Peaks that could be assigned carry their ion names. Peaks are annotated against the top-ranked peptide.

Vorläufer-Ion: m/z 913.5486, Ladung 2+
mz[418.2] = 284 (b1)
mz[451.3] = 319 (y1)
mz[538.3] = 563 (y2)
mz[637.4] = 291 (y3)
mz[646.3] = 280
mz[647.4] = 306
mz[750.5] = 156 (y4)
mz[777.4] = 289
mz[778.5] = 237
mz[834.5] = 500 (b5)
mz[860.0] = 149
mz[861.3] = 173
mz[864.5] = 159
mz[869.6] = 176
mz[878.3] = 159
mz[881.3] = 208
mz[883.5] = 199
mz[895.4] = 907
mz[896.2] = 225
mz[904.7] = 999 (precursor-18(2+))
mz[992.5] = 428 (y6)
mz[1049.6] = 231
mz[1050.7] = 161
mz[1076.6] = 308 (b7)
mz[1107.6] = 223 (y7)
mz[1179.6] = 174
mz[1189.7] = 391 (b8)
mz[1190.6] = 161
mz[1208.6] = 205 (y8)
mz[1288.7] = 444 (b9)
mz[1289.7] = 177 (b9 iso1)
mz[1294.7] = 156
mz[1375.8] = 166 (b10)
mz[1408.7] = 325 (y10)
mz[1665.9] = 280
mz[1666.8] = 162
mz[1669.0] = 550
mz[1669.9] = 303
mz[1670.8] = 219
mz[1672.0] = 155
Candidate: (tmtpro)-LSLTDNQIVSK(tmtpro)
Certainty: 99%
Modified residues: a TMTpro tag on the N-terminus and a TMTpro tag on K11
Chemical formula: C68[13C]14H142N16[15N]4O25
Calculated mass: 1825.0806 Da
Share of listed intensity explained: 49%
Cleavages seen: 8 of 10
From protein: Lysine-specific demethylase 3A (KDM3A, Q9Y4C1)
Protein positions: 158-168
Species: Homo sapiens
Neutral mass: 1825.083 Da
Order not fixed by the main ion series: S2-L3, N6-Q7

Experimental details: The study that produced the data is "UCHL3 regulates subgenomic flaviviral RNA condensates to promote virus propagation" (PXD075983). The sample was sourced from Homo sapiens. Recorded for this sample: strain: HEK293; material: streptavidin pulldown of cell lysate; extract: biotinylated proteins (BASU proximity labelling, streptavidin enrichment); mixed conditions: ZIKV sfRNA-BoxB or control RNA motif, Zika virus or mock infection. Digest: trypsin. Which instrument and fragmentation? Q Exactive HF and CID. Fragment tolerance: 0.5 m/z.